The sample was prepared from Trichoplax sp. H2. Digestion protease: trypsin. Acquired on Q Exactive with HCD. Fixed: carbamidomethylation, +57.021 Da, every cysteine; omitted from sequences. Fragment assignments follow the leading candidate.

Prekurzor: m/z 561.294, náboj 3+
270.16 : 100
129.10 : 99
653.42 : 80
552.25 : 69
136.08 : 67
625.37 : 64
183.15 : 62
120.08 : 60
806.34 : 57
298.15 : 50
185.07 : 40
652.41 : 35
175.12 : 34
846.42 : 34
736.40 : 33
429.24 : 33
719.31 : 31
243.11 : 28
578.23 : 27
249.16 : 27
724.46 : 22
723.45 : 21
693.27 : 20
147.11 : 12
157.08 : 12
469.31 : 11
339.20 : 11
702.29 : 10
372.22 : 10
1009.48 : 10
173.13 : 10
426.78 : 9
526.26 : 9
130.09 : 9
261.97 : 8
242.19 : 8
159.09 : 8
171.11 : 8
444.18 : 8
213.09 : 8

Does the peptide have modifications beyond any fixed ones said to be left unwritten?
None to report.

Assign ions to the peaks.
immonium F 120.08 | y1-H2O 129.10 | y1-NH3 130.09 | y1 147.11 | b2 243.11 | internal QPI 339.20 | y3 372.22 | y4 429.24 | b4 444.18 | y6 625.37 | b6-NH3 702.29 | b6 719.31 | y7-NH3 736.40

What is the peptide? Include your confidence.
{"NQNSFQPIQPVGPQK": "confident, 99%"}

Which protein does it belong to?
SH3 domain-containing protein (TRIADDRAFT_55897, B3RW62, Trichoplax adhaerens), residues 626 to 640.